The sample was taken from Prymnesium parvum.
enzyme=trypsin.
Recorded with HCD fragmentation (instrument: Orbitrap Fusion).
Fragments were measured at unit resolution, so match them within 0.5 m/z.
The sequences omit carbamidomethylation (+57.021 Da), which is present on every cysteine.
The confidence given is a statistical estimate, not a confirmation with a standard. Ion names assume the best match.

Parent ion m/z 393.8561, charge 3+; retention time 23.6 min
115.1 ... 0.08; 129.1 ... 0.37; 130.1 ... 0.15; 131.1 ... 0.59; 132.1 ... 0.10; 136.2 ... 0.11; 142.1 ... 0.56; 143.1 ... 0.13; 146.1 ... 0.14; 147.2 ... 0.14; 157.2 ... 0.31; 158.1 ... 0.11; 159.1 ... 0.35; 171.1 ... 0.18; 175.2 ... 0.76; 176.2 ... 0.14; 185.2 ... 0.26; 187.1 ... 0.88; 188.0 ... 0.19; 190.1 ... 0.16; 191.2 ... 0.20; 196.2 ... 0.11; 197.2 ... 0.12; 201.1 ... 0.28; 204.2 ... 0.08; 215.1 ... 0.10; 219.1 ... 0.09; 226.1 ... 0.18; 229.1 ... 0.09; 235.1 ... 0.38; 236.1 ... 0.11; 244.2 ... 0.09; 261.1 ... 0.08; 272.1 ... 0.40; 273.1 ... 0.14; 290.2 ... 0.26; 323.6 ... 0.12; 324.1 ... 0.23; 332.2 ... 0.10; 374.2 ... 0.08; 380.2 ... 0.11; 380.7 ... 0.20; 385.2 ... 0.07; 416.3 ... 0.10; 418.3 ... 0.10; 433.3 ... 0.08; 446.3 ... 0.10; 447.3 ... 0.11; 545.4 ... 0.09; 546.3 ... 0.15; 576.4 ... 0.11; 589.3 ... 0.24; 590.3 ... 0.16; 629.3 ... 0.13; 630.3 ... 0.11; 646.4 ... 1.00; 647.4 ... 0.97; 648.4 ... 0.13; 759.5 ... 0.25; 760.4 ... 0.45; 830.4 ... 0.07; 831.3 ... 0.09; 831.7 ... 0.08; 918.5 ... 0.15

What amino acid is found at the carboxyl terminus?
That is arginine (R).

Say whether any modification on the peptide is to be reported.
No reportable modification.

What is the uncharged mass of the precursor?
Evaluating 3 × (m/z − 1.00728) gives 1178.546 Da.

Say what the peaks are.
175.2	y1
290.2	y2
418.3	y3
589.3	y5
646.4	y6
323.6	y6^2
759.5	y7
380.7	y7^2
830.4	y8
157.2	y1-18
629.3	y6-17
235.1	a2

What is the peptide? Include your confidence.
MMSALGGNKDR
Chance of being right: 98%

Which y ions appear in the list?
y1, y2, y3, y5, y6, y7 and y8.

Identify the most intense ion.
The peak at m/z 646.4 is the ion y6, which here means the last 6 residues (GGNKDR), charge 1+.

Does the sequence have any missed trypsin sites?
1 in total, after K9.

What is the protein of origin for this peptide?
Uncharacterized protein (AB1Y20_008974, A0AB34K2I1), residues 152 to 162.